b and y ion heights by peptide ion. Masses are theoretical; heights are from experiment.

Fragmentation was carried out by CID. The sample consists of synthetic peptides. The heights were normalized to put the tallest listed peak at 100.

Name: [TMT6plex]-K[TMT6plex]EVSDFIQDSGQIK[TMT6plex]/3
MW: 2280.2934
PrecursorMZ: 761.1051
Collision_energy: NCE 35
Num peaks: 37
294.218 2 b1^2
358.739 14 b2^2
376.276 55 y1
408.273 6 b3^2
451.789 5 b4^2
489.360 30 y2
502.782 3 y7^2
509.303 100 b5^2
559.324 5 y8^2
582.837 79 b6^2
587.428 8 b1
617.418 15 y3
632.859 4 y9^2
639.379 56 b7^2
674.440 40 y4
690.372 3 y10^2
703.408 97 b8^2
716.471 10 b2
733.888 18 y11^2
783.422 3 y12^2
804.438 30 b10^2
815.539 7 b3
832.948 20 b11^2
847.944 5 y13^2
876.499 39 y6
896.978 31 b12^2
902.571 5 b4
953.520 33 b13^2
1004.557 24 y7
1017.598 10 b5
1117.641 5 y8
1164.667 10 b6
1264.710 14 y9
1277.751 11 b7
1405.809 2 b8
1466.769 1 y11
1565.837 1 y12

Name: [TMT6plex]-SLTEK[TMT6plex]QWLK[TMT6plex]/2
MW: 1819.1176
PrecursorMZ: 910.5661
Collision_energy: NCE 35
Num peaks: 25
317.202 13 b1
376.276 100 y1
402.252 8 y4^2
430.286 20 b2
489.360 42 y2
509.321 5 b5^2
531.334 20 b3
573.350 23 b6^2
580.881 85 y5^2
645.403 18 y6^2
660.377 53 b4
666.390 74 b7^2
675.439 67 y3
695.927 24 y7^2
722.932 86 b8^2
752.469 46 y8^2
803.498 47 y4
1017.634 59 b5
1145.693 87 b6
1160.756 73 y5
1289.798 31 y6
1331.772 67 b7
1390.846 42 y7
1444.856 99 b8
1503.930 17 y8

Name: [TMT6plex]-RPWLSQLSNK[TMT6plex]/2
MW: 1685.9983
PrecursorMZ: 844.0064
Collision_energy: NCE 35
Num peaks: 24
376.276 26 y1
386.271 34 b1
453.266 1 y6^2
490.319 8 y2
499.293 3 b6^2
555.835 1 b7^2
577.351 30 y3
599.351 3 b8^2
602.848 2 y8^2
651.374 8 y9^2
656.372 8 b9^2
669.403 5 b3
690.435 25 y4
782.487 18 b4
818.493 13 y5
869.519 3 b5
905.525 22 y6
997.578 8 b6
1018.609 10 y7
1110.662 10 b7
1197.694 8 b8
1204.689 3 y8
1301.741 100 y9
1311.737 16 b9

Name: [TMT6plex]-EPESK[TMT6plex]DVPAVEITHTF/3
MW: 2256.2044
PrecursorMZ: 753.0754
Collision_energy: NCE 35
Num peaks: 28
359.213 9 b1
404.193 6 y3
459.240 1 y8^2
505.241 4 y4
515.303 4 b5^2
572.816 66 b6^2
585.308 9 b3
614.814 1 y11^2
618.325 17 y5
622.350 100 b7^2
670.877 19 b8^2
672.340 4 b4
706.395 25 b9^2
755.930 12 b10^2
820.451 92 b11^2
836.959 3 y13^2
846.436 2 y7
876.993 70 b12^2
901.480 2 y14^2
917.473 2 y8
927.517 81 b13^2
950.007 7 y15^2
996.046 4 b14^2
1014.525 15 y9
1046.570 2 b15^2
1113.594 4 y10
1144.625 3 b6
1243.693 4 b7

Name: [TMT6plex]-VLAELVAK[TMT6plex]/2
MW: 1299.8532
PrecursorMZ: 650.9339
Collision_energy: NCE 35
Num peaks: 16
329.239 75 b1
330.236 9 y4^2
376.276 50 y1
430.276 1 y6^2
442.323 65 b2
447.313 100 y2
486.818 3 y7^2
513.360 53 b3
546.381 75 y3
659.465 54 y4
755.486 81 b5
788.508 54 y5
854.555 70 b6
859.545 82 y6
925.592 34 b7
972.629 98 y7